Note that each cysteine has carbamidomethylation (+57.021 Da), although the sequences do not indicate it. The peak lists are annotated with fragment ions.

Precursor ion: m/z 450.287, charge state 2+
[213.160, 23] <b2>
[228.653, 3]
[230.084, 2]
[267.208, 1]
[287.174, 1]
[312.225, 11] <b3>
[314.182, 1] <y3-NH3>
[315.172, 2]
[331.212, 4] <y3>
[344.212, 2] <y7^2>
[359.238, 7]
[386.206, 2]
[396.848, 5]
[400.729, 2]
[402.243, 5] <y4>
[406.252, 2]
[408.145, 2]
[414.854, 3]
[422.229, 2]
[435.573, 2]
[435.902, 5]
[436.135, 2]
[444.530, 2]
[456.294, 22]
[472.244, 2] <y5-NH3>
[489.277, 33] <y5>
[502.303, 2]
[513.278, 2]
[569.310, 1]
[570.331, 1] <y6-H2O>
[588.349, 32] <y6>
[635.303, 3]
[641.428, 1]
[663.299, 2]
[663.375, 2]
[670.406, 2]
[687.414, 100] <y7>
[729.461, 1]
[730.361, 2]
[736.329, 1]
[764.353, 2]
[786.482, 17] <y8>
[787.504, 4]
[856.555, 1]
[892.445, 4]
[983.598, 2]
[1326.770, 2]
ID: IVVVSAGVR
Match confidence: 99%
Modifications: none; Elemental formula: C40H74N12O11; Matched intensity: 70%; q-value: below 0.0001; Organism: Oncorhynchus mykiss

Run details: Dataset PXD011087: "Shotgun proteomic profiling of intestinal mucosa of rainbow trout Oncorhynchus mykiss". The sample material stems from Oncorhynchus mykiss. Sample details: material: posterior intestinal mucosa; treatment: mock exposure (sterile tryptic soya broth); time: 3 days post exposure; extract: FASP tryptic digest. The protease here was trypsin. The peptides were measured on TripleTOF 5600.